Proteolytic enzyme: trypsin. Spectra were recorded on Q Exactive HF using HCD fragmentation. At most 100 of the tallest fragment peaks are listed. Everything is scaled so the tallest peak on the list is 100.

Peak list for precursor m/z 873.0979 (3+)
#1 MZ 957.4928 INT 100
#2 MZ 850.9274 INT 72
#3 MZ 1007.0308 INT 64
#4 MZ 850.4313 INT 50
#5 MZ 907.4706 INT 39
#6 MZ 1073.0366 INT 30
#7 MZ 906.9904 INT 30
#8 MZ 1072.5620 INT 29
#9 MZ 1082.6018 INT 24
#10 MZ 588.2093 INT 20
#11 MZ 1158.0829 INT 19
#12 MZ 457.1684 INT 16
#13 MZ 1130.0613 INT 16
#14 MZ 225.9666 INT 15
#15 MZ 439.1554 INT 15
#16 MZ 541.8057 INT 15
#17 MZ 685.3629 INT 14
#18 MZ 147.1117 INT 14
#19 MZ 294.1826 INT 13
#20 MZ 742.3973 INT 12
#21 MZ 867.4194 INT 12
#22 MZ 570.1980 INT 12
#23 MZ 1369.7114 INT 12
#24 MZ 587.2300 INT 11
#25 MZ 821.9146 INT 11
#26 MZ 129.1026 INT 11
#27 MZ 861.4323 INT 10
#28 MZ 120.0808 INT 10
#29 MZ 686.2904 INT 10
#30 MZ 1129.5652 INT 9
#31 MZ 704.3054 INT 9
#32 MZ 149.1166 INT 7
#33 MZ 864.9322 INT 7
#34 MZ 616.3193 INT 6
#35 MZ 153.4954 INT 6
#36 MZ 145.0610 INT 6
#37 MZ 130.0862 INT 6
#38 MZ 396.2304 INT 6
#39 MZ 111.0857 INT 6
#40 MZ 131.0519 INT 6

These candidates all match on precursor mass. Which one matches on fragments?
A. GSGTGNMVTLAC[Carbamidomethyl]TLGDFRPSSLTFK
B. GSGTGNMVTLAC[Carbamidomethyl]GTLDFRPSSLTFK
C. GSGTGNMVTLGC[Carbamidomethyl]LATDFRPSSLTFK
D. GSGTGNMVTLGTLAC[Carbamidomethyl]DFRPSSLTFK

Option: C; peptide: GSGTGNMVTLGC[Carbamidomethyl]LATDFRPSSLTFK.

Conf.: 99%
Assigned peaks: 147.1117 -> y1 | 294.1826 -> y2 | 1082.6018 -> y9 | 541.8057 -> y9^2 | 1369.7114 -> y12 | 685.3629 -> y12^2 | 821.9146 -> y14^2 | 850.4313 -> y15^2 | 957.4928 -> y17^2 | 1007.0308 -> y18^2 | 1072.5620 -> y19^2 | 1129.5652 -> y20^2 | 1158.0829 -> y21^2 | 145.0610 -> b2 | 704.3054 -> b8 | 129.1026 -> y1-18 | 130.0862 -> y1-17 | 457.1684 -> b6-17 | 587.2300 -> b7-18 | 588.2093 -> b7-17 | 686.2904 -> b8-18 | 867.4194 -> precursor-17^3 | 120.0808 -> immonium F | 850.9274 -> y15^2+i | 1130.0613 -> y20^2+i